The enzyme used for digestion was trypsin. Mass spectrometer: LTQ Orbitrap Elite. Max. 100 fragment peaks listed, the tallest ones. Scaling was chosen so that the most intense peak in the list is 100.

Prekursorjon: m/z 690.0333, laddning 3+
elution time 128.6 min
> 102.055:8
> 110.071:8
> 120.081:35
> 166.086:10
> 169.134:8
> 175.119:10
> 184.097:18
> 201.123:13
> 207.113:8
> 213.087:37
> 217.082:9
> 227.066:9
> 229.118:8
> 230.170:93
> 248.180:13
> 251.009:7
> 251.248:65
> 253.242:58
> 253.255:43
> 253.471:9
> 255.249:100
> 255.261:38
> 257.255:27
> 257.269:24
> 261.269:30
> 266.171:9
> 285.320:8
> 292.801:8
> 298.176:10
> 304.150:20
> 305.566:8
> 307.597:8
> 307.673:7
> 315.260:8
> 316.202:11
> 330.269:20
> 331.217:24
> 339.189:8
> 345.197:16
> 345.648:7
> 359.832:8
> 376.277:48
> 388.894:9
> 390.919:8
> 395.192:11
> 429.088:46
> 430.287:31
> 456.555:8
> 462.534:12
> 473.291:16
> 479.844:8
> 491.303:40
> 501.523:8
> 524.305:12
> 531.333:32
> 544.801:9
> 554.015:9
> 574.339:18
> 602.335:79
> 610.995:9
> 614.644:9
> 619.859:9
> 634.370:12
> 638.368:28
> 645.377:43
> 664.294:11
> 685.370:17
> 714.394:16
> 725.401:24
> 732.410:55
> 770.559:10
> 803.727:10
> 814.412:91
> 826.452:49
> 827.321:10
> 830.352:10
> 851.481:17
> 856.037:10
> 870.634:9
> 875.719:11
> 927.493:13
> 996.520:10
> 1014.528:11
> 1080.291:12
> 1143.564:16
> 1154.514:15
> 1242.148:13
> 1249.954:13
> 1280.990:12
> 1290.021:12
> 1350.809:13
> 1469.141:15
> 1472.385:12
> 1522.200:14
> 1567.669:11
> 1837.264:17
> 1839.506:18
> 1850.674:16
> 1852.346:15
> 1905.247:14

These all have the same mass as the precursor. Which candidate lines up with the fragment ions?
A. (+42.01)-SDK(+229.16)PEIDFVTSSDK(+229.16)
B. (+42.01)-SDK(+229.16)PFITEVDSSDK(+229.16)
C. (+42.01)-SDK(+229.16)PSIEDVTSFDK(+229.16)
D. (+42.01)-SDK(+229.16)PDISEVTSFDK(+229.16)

Chosen: D ((+42.01)-SDK(+229.16)PDISEVTSFDK(+229.16)). Matched b and y ions per candidate: 3 for A, 3 for B, 7 for C and 10 for D.

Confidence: 99%
Fragment assignments: tag ion (230.170), b(5) (814.412), b(3) (602.335), y(5) (826.452), y(1) (376.277), y(2) (491.303), imm. F (120.081), y(3) (638.368), y(4) (725.401), a(3) (574.339), int(DK(+229.16)PD) (685.370), b(8) (1143.564), y(2)-H2O (473.291), b(6) (927.493), b(7) (1014.528), b(7)-H2O (996.520), b(2)-H2O (227.066), a(2) (217.082), a(1) (102.055)